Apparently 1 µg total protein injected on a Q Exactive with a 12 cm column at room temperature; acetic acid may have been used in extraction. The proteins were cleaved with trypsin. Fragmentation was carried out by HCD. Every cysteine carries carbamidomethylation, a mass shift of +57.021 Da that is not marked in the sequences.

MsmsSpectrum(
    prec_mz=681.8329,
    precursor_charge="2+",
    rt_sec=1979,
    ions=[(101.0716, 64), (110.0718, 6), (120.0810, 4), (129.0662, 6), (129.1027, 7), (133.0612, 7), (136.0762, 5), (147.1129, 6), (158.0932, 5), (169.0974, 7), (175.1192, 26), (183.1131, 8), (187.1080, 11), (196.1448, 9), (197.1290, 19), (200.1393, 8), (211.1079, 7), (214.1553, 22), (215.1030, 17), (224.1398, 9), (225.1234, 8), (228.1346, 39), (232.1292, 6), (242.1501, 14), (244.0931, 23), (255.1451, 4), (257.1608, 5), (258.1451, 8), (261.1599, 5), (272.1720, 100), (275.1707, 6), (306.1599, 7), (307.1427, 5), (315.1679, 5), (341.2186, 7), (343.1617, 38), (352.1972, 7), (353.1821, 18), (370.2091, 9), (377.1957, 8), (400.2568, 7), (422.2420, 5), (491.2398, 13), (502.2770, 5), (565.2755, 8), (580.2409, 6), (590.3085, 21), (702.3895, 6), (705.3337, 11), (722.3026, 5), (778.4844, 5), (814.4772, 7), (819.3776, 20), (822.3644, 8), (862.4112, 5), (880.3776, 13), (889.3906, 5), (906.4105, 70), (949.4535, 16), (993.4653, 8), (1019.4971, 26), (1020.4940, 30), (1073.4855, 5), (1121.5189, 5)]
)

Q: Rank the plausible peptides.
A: QLQIGTGYDDPR (high, 90%)

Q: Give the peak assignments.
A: y1 175.1192, y2 272.1720, y8 880.3776, y9 993.4653, y10 1121.5189, b2 242.1501, b3 370.2091, y1-17 158.0932, y2-17 255.1451, b2-18 224.1398, b2-17 225.1234, b3-18 352.1972, b3-17 353.1821, b10-18 1073.4855, a1 101.0716, a2 214.1553, imm. Y 136.0762

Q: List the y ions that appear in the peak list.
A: y1, y2, y8, y9 and y10.

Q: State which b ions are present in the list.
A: b2 and b3.